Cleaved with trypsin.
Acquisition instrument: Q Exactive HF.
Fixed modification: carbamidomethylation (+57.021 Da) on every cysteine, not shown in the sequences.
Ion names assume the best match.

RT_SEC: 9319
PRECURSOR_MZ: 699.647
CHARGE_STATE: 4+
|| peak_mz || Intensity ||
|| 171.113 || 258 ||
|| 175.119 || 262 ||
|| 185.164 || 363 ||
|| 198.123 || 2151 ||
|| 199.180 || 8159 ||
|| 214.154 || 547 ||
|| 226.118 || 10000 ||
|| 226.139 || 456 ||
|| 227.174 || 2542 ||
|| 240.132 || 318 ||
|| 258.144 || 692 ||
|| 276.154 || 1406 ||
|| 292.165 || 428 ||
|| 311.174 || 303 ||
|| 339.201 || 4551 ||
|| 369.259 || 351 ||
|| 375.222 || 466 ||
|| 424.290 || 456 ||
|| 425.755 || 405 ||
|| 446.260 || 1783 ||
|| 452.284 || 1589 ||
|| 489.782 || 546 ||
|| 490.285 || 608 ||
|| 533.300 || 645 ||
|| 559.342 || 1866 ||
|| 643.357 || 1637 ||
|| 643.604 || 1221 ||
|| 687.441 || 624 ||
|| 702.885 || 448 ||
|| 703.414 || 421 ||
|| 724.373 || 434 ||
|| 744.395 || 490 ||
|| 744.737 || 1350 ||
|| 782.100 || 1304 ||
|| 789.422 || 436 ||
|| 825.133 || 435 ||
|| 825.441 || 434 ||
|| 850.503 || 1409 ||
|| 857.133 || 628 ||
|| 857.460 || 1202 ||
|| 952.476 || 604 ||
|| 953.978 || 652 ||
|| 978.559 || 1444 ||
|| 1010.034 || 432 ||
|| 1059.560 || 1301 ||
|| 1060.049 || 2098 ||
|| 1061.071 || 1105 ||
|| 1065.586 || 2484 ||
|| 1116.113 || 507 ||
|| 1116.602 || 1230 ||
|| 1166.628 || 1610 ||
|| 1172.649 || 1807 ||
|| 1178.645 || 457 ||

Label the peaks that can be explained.
276.154	y2 +EK
375.222	y3 +V
446.260	y4 +A
559.342	y5 +I
687.441	y6 +K
850.503	y7 +Y
425.755	y7++
978.559	y9 +GA
489.782	y9++
1065.586	y10 +S
533.300	y10++
1166.628	y11 +T
1010.034	y19++
1059.560	y20++ +V
1116.113	y21++ +I
744.395	y21+++
1172.649	y22++ +L
782.100	y22+++
857.133	y24+++ +PQ
227.174	b2 +LI
452.284	b4 +PQ
258.144	y2-H2O
199.180	a2
424.290	a4
171.113	int(AV)
198.123	int(PQ-CO)
226.118	int(PQ)
292.165	int(YK)
339.201	int(IPQ)
369.259	int(VIR)
490.285	y9++ 13C
857.460	y24+++ 13C

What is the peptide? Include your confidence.
LIPQLIVIRPADGNETSGAYKIAVEK, 99%

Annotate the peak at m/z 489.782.
The peak at m/z 489.782 is y9++: the last 9 residues (GAYKIAVEK), charge 2+.